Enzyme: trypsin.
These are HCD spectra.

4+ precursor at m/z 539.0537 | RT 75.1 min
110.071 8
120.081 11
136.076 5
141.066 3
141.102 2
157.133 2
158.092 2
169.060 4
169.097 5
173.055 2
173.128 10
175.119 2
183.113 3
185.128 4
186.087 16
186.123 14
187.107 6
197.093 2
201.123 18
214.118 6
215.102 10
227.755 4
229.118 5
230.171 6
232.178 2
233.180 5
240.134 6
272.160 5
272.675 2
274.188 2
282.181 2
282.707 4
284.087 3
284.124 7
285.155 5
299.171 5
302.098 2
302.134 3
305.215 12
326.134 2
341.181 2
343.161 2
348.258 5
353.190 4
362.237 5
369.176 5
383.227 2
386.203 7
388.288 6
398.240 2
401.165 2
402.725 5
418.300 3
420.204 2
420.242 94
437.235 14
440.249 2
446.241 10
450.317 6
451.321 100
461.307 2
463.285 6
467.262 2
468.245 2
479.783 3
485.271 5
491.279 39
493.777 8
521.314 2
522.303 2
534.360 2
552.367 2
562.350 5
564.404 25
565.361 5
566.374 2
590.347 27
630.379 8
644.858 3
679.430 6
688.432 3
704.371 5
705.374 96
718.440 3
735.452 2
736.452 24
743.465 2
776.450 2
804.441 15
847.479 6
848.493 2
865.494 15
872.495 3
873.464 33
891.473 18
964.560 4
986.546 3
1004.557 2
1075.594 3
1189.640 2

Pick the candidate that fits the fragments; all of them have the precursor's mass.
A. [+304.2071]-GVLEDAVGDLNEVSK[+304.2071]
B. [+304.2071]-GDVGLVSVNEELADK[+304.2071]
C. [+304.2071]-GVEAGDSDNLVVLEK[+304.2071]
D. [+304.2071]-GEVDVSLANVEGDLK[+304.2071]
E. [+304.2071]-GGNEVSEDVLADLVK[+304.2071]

The answer is D.

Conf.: 99%
Peak assignments: 451.321 is y1, 705.374 is b4, 491.279 is b2, 873.464 is b6-H2O, 590.347 is b3, 564.404 is y2, 736.452 is y4, 891.473 is b6, 201.123 is int SL, 186.087 is int AN, 804.441 is b5, 865.494 is y5, 186.123 is int NV-CO, 305.215 is tag ion, 215.102 is int VD, 173.128 is int SL-CO, 284.124 is int DVS-H2O, 386.203 is int SLAN, 187.107 is int VS, 214.118 is int NV, 847.479 is y5-H2O, 463.285 is a2, 679.430 is y3, 299.171 is int LAN, 285.155 is int ANV, 229.118 is int EV, 562.350 is a3, 362.237 is b1, 272.160 is int SLA, 169.097 is int VS-H2O, 282.707 is y2 2+, 185.128 is int LA, 964.560 is y6, 1075.594 is b8, 284.087 is int EGD-H2O, 986.546 is b7-H2O, 718.440 is y4-H2O, 183.113 is int SL-H2O, 302.134 is int DVS, 157.133 is int LA-CO, 302.098 is int EGD, 343.161 is int NVE, 1004.557 is b7, 398.240 is int LANV, 401.165 is int VEGD, 173.055 is int GD, 776.450 is a5, 1189.640 is b9, 158.092 is int AN-CO